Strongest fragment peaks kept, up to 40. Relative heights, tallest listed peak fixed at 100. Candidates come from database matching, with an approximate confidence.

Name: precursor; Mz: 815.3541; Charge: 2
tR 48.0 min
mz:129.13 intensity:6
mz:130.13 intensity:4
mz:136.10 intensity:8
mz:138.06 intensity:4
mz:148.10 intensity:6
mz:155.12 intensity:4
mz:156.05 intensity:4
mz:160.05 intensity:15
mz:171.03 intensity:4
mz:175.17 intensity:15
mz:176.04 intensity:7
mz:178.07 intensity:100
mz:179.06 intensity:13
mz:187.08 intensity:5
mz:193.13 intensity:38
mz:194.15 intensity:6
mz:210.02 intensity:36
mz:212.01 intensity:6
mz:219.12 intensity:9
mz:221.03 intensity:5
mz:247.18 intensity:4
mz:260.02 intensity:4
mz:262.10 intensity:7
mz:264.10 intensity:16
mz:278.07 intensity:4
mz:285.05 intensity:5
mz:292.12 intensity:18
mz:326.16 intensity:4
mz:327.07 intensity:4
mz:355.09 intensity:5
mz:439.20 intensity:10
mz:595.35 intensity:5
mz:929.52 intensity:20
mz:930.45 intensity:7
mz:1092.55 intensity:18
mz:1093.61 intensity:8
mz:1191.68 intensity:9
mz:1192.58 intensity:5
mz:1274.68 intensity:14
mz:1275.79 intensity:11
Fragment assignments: 136.10: immonium Y, 175.17: y(1), 193.13: a(1), 221.03: b(1), 264.10: a(2), 292.12: b(2), 355.09: y(6)^2, 439.20: b(3), 595.35: y(5), 929.52: y(8), 930.45: y(8) M+1, 1092.55: y(9), 1093.61: y(9) M+1, 1191.68: y(10), 1192.58: y(10) M+1
Interpretation: (+57.02)-YAM(+15.99)VYGYNAAYDR
Confidence: 0.85
Next best: none close
Mods: carbamidomethylation on the N-terminus and oxidation on M3
Calculated monoisotopic mass: 1628.6929 Da
Error: +0.4 ppm
Cleavages seen: 8 of 12
Order not fixed by the main ion series: G6-Y7, A9-D12

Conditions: Protein cleavage by trypsin. Tandem mass spectra were obtained by HCD. Fragments were measured at unit resolution, so match them within 0.5 m/z.